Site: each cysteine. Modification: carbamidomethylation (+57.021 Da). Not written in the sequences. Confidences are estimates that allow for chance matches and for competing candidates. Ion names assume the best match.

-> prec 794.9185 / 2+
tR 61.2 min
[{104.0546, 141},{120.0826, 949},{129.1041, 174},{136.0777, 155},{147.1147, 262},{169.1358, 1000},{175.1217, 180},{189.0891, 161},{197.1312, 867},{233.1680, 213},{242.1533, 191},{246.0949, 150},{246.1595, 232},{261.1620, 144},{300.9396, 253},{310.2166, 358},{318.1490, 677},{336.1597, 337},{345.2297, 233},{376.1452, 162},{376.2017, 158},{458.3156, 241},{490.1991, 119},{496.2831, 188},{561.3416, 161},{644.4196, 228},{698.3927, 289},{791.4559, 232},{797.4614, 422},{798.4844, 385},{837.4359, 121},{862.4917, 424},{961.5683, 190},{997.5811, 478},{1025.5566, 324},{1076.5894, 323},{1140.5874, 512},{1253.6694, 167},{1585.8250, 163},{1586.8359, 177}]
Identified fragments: 175.12 y1, 246.16 y2, 345.23 y3, 458.32 y4, 644.42 y6, 791.46 y7, 862.49 y8, 1025.56 y9, 1140.59 y10, 1253.67 y11, 189.09 b2, 336.16 b3, 1076.59 y10-CH4SO, 318.15 b3-H2O, 233.17 internal-FL-CO, 261.16 internal-FL, 104.05 imm(M), 120.08 imm(F), 136.08 imm(Y)
Sequence: TSFLDYAM[Oxidation]SVIVAR
Confidence: 0.99
Alternative assignments: none
PTMs: oxidation on M8; Matched intensity: 48%; Precursor neutral mass: 1587.822 Da

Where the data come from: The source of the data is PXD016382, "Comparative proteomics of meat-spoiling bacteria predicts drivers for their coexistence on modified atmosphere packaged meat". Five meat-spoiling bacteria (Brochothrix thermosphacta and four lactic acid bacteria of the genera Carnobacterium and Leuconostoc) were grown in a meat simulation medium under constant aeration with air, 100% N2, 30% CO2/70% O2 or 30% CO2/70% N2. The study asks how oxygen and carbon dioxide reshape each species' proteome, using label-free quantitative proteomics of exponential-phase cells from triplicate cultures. Conditions of this sample: material: bacterial cells; medium: meat simulation medium; time: exponential growth phase. Proteolytic enzyme: trypsin. Acquired on Q Exactive HF-X with HCD.